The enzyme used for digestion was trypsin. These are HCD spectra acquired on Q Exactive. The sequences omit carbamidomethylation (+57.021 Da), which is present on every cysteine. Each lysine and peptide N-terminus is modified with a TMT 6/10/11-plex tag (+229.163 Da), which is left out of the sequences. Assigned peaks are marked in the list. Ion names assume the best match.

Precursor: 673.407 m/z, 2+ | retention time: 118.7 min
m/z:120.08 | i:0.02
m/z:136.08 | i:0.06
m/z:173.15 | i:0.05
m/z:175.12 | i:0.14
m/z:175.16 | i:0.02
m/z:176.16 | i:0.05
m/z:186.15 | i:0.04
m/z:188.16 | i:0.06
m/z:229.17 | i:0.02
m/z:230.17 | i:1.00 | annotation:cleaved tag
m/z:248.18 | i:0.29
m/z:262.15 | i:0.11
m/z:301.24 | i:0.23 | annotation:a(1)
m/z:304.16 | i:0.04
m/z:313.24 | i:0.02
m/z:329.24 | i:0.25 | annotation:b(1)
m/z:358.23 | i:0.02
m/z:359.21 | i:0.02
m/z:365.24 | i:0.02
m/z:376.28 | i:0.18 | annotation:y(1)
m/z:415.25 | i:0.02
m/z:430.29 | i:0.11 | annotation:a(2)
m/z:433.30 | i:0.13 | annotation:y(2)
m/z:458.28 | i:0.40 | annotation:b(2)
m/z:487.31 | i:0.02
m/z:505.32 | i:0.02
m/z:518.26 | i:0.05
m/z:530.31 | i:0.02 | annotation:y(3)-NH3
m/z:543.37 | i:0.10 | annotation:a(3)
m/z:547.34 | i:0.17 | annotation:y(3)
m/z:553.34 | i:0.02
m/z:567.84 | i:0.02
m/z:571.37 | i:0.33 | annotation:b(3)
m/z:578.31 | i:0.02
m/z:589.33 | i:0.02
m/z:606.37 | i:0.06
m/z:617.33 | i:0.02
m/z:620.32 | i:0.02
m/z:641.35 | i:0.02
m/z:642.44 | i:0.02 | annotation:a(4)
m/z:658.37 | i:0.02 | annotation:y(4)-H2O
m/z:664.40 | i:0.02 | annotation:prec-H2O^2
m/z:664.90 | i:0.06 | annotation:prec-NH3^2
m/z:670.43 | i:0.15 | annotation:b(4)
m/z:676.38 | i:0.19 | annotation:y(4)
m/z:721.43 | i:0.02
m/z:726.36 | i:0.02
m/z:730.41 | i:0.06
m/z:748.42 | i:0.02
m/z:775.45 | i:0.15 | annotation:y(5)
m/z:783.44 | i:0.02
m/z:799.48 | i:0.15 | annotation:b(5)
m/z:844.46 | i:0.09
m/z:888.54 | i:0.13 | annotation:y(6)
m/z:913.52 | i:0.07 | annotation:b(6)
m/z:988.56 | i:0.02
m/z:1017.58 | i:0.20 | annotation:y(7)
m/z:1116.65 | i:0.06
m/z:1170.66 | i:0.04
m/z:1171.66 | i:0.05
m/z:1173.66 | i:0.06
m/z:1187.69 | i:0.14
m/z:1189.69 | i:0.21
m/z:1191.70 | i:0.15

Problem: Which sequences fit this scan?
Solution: VELVENGK
Match confidence: 0.99